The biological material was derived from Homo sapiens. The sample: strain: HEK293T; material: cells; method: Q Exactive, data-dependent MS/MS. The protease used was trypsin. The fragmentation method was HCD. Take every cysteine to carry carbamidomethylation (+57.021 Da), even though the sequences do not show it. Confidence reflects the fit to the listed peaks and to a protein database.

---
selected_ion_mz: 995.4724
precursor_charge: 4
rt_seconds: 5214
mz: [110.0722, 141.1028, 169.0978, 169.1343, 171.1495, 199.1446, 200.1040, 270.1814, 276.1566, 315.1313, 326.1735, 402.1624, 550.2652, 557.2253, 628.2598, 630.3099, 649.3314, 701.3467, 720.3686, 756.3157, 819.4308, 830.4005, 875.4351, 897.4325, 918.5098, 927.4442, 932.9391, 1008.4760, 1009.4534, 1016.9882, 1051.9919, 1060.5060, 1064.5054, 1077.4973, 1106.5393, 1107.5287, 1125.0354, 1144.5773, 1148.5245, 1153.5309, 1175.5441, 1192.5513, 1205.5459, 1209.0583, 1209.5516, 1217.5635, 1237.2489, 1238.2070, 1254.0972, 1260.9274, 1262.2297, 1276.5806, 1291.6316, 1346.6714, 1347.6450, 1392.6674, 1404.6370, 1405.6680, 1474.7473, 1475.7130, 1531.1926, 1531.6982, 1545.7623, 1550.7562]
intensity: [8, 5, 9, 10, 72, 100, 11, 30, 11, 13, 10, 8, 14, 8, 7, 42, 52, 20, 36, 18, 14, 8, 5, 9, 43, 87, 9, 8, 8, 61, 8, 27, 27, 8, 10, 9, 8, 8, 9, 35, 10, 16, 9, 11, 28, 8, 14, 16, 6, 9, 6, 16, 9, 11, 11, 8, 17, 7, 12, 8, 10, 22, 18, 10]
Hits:
1. VVAPVESHVPESN(+0.98)QAQGESPAANEGTTVQHPEAPQEEK (prob. 0.85)
2. VVAPVESHVPESNQ(+0.98)AQGESPAANEGTTVQHPEAPQEEK (prob. 0.15)
The site of the modification is ambiguous.
Elemental formula: C167H260N48O65
Backbone bonds with an ion: 22 of 37
Measured neutral mass: 3977.860 Da
Order taken from the database: P4-H8, P10-N13, Q14-A15, P20-A21, N23-E24, G25-T26, P34-E36, E37-K38
Peak identities (best match): y2 276.1566; y5 630.3099; y6 701.3467; y7 830.4005; y8 927.4442; y9 1064.5054; y10 1192.5513; y11 1291.6316; y12 1392.6674; y14 1550.7562; y16^2+ 897.4325; y17^2+ 932.9391; y19^2+ 1016.9882; y20^2+ 1060.5060; y21^2+ 1125.0354; y22^2+ 1153.5309; y23^2+ 1217.5635; y29^2+ 1531.1926; y35^3+ 1237.2489; y36^3+ 1260.9274; b2 199.1446; b3 270.1814; b8 819.4308; b9 918.5098; b13 1346.6714; b15 1545.7623; y10-NH3 1175.5441; y13-H2O 1475.7130; y19-NH3^2+ 1008.4760; y20-NH3^2+ 1051.9919; y23-NH3^2+ 1209.0583; a2 171.1495; int. AP-CO 141.1028; int. AP 169.0978; int. QA 200.1040; int. N(+0.98)QA 315.1313; int. PVE 326.1735; int. SN(+0.98)QA 402.1624; int. PVESH 550.2652; int. PESN(+0.98)Q 557.2253; int. PESN(+0.98)QA 628.2598; int. PVESHV 649.3314; immonium H 110.0722; y23-NH3^2+ M+1 1209.5516; y29^2+ M+1 1531.6982